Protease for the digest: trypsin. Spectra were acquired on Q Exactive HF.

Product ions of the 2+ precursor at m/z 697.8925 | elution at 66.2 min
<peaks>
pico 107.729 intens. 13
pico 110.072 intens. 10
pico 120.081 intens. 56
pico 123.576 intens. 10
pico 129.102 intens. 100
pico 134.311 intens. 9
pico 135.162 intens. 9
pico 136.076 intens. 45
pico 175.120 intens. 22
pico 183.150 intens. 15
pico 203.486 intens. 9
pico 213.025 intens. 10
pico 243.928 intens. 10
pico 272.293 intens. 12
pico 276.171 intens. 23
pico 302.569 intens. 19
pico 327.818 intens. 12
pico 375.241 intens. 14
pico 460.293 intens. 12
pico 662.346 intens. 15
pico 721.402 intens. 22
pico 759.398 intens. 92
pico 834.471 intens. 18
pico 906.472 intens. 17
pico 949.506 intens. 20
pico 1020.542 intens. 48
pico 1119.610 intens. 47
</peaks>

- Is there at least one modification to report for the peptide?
  No, there is none to report.

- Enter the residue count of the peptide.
  Its length is 13 residues.

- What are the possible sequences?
  FKVADISLAAFGR
Confidence in the match: 0.99

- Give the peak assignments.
  Imm-F at 120.081; y1 at 175.120; b2 at 276.171; b3 at 375.241; y7 at 721.402; y8 at 834.471; y9 at 949.506; y10 at 1020.542; y11 at 1119.610

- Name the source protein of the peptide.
  Adenosylhomocysteinase (ASPBRDRAFT_523937, A0A1L9UR08), residues 8 to 20.

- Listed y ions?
  y1, y7, y8, y9, y10 and y11.

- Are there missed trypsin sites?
  The sequence shows 1: after K2.